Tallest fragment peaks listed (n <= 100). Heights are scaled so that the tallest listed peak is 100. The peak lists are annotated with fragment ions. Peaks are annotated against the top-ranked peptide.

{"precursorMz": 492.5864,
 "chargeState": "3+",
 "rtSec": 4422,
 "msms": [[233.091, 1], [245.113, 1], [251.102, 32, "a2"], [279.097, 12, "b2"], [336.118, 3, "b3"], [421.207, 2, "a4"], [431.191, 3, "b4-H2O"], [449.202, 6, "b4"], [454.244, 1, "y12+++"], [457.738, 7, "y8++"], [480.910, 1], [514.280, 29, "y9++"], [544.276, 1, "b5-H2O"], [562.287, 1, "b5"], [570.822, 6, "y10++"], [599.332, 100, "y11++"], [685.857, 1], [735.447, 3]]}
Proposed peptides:
1. DYGLIDSVITSHR	0.90
Precursor mass error: -2.9 ppm
Bond coverage: 5 of 12
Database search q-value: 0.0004

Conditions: For digestion, trypsin was used. Instrument: LTQ Orbitrap Velos (fragmentation by CID).